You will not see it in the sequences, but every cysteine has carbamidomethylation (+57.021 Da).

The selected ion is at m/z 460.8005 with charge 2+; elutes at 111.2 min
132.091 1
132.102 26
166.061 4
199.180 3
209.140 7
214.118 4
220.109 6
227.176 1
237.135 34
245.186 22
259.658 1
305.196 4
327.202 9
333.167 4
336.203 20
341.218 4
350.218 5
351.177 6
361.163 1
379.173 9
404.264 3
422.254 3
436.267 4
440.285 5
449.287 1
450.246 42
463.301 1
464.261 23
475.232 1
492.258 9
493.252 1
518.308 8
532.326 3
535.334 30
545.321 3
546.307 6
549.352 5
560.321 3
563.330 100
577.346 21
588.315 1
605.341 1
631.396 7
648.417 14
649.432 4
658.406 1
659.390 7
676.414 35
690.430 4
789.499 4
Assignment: VHVNLLLI
Estimated confidence: weak, 50%
Runners-up: VHVNLLLL [weak, 50%]
I/L variants: identical fragment masses.
Matched peaks, taking the likeliest candidate:
563.330,b5
450.246,b4
676.414,b6
237.135,b2
535.334,a5
132.102,y1
464.261,int HVNL
245.186,y2
336.203,b3
648.417,a6
327.202,int VNL
659.390,b6-17
209.140,a2
351.177,int HVN
546.307,b5-17
440.285,int VNLL
214.118,int VN
341.218,int NLL
789.499,b7
422.254,a4
545.321,b5-18
658.406,b6-18
227.176,y2-18

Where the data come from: The sample was prepared from Homo sapiens. Sample details: strain: HepG2; material: cell lysate; extract: anti-Flag pull-down; time: 24 h after adenovirus. The protein sample was treated with trypsin for digestion. Instrument: Orbitrap Fusion (fragmentation by HCD).